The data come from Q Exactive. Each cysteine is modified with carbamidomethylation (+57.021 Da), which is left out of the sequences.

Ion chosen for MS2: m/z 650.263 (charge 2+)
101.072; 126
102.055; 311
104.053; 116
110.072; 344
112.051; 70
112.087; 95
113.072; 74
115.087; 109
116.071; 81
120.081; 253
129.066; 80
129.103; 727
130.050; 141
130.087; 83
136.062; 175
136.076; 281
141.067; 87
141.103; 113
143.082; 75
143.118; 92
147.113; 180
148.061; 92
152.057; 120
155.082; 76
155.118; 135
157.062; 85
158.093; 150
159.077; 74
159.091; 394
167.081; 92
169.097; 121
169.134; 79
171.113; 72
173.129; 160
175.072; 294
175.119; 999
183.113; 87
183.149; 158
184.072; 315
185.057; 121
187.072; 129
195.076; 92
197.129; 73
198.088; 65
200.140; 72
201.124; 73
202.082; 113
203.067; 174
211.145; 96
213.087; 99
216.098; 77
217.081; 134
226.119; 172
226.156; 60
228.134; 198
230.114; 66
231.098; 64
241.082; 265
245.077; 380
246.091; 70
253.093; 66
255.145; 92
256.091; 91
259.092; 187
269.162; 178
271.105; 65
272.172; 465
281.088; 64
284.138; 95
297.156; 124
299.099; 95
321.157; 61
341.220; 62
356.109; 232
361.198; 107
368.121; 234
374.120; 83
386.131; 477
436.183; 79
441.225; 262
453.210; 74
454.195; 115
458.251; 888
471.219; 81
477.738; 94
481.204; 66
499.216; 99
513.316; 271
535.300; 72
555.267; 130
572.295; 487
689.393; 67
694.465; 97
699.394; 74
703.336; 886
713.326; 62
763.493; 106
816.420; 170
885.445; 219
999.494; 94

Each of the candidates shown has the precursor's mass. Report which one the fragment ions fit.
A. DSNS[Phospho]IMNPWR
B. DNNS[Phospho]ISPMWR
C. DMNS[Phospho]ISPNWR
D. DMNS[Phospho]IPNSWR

A fits best. Matched fragment ions of the b and y series: 7 for A, 2 for B, 3 for C and 2 for D.

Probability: 0.98
Annotated peaks:
- 175.119: y(1)
- 361.198: y(2)
- 458.251: y(3)
- 572.295: y(4)
- 703.336: y(5)
- 816.420: y(6)
- 203.067: b(2)
- 158.093: y(1)-NH3
- 441.225: y(3)-NH3
- 555.267: y(4)-NH3
- 885.445: y(7)-H3PO4
- 185.057: b(2)-H2O
- 299.099: b(3)-H2O
- 386.131: b(4)-H3PO4
- 499.216: b(5)-H3PO4
- 175.072: a(2)
- 104.053: Imm-M
- 112.087: Imm-R-NH3
- 159.091: Imm-W